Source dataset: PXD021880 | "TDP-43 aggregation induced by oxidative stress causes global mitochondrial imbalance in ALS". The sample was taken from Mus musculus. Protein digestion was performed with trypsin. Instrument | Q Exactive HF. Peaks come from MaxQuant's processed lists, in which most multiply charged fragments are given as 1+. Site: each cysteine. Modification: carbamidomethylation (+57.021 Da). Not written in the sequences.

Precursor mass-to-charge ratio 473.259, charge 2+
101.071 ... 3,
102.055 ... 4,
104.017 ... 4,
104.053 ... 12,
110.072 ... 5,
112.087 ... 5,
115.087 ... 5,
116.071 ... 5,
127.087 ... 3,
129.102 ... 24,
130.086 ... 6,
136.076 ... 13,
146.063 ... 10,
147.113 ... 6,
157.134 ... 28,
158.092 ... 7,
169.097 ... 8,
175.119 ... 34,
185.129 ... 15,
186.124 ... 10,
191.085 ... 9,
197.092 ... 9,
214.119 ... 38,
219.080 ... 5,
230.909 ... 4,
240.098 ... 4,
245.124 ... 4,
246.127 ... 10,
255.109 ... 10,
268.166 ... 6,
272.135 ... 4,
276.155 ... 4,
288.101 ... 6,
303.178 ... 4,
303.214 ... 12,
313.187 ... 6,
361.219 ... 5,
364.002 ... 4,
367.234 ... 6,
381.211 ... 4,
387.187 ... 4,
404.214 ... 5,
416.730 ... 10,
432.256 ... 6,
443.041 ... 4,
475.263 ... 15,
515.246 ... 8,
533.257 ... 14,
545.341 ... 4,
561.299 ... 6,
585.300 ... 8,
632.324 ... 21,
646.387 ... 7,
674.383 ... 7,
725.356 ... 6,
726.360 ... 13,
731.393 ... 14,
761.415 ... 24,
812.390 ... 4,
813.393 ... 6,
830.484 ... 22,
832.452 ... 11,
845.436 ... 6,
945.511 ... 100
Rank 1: VNVVEQEK at M+1
ID confidence: good
Modified residues: none | Calculated monoisotopic mass: 943.4975 Da | Intensity explained: 27% | Bonds covered: 7 of 7
Ion assignments:
| m/z | ion |
|---|---|
| 101.071 | imm Q |
| 102.055 | imm E |
| 129.102 | y1-H2O+ |
| 130.086 | y1-NH3+ |
| 147.113 | y1+ |
| 186.124 | a2+ |
| 197.092 | b2-NH3+ |
| 214.119 | b2+ |
| 276.155 | y2+ |
| 313.187 | b3+ |
| 387.187 | y3-NH3+ |
| 404.214 | y3+ |
| 515.246 | y4-H2O+ |
| 533.257 | y4+ |
| 632.324 | y5+ |
| 731.393 | y6+ |
| 845.436 | y7+ |
Apparently also in the isolation window: DRLAEVSR/2 at m/z 473.26, with y1+ 175.119, b2+ 272.135, y3+ 361.219, y5+ 561.299, b5+ 585.300, y6+ 674.383, y7+ 830.484